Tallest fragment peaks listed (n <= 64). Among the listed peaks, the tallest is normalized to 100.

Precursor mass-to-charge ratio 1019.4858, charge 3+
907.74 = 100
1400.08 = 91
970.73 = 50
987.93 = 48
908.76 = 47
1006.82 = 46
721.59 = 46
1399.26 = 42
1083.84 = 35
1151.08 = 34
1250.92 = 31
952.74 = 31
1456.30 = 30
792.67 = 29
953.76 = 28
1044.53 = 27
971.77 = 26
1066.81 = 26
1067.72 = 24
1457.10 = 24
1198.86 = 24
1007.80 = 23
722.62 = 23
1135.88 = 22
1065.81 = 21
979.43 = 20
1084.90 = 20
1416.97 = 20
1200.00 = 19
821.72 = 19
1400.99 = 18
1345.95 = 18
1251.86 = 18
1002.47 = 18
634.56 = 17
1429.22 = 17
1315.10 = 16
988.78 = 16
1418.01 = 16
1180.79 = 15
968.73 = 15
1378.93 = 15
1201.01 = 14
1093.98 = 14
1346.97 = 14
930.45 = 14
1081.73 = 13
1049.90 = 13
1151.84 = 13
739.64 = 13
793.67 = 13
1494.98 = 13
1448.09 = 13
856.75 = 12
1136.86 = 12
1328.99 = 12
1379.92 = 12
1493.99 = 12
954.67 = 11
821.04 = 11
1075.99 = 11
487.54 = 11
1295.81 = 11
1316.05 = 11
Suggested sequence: TVDLNDVNVIDFAFDGADEVDASM(ox)NLIK [99%]
Calculated monoisotopic mass: 3055.4332 Da
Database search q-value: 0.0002
Measured neutral mass: 3055.436 Da
Residues the ladder does not order: T1-L4, N5-N8, G16-A17, N25-L26, I27-K28
Identified fragments: y8 = 907.74; b9 = 970.73; y18++ = 987.93; y8 isotope = 908.76; y9 = 1006.82; y6 = 721.59; b26++ = 1399.26; b10 = 1083.84; y11 = 1250.92; b9-H2O or b18-H2O++ = 952.74; y7 = 792.67; b9 isotope = 971.77; b10-NH3 or b20-H2O++ = 1066.81; b11 = 1198.86; y9 isotope = 1007.80; y6 isotope = 722.62; y10 = 1135.88; b10-H2O = 1065.81; b10 isotope = 1084.90; b13 = 1416.97; b11 isotope = 1200.00; b12 = 1345.95; y11 isotope = 1251.86; y5 = 634.56; y24++ = 1315.10; b13 isotope = 1418.01; b11-H2O = 1180.79; y13 = 1378.93; y20++ = 1093.98; b12 isotope = 1346.97; b7-H2O = 739.64; y7 isotope = 793.67; y14 isotope = 1494.98; y16++ = 856.75; y10 isotope = 1136.86; y13 isotope = 1379.92; y14 = 1493.99; y15++ = 821.04; b20++ = 1075.99; y4 = 487.54

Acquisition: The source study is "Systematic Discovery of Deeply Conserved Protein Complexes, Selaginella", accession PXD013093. The sample analysed here came from Selaginella moellendorffii. Digested with trypsin. MS used: Orbitrap Fusion Lumos. Fragment masses are of low resolution, good to about 0.5 m/z.